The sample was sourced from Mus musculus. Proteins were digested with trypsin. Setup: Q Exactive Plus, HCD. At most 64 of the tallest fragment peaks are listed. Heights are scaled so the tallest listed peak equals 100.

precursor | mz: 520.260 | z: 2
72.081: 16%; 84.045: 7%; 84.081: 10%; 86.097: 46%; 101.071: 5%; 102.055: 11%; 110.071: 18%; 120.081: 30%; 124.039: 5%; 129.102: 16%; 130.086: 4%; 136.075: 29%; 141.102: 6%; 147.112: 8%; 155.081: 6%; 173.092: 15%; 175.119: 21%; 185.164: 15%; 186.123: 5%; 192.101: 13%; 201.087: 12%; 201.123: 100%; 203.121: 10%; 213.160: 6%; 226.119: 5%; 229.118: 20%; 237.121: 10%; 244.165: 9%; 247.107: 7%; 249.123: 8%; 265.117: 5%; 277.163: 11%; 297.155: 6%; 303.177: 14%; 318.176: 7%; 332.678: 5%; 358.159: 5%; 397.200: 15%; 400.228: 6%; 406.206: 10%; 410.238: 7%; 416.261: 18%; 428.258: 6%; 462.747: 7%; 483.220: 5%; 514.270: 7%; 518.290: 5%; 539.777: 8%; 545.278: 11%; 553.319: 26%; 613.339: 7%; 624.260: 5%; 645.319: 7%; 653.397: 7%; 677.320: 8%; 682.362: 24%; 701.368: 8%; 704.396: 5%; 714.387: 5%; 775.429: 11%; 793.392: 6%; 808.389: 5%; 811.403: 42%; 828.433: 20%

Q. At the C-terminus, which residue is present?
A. R, arginine.

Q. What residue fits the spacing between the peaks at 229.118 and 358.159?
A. The step is 129.041; glutamate (E) has residue mass 129.043 and matches it.

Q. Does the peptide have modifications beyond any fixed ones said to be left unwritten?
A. No, nothing to report.

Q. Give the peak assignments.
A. 84.05 is immonium E-H2O | 86.10 is immonium L/I | 101.07 is immonium Q | 102.06 is immonium E | 110.07 is immonium H | 175.12 is y1+ | 201.12 is a2+ | 229.12 is b2+ | 277.16 is y4++ | 303.18 is y2+ | 332.68 is y5-H2O++ | 358.16 is b3+ | 397.20 is y6-H2O++ | 406.21 is y6++ | 416.26 is y3+ | 462.75 is y7++ | 553.32 is y4+ | 624.26 is b5+ | 682.36 is y5+ | 793.39 is y6-H2O+ | 811.40 is y6+

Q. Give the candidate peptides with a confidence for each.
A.
1. DIEEHLQR - very high, 99%
Apparently also in the isolation window: LVNTVNPGAR, charge 2, m/z 520.80; its peaks: 213.16 is b2+ | 400.23 is y4+ | 514.27 is y5+ | 613.34 is y6+ | 714.39 is y7+ | 828.43 is y8+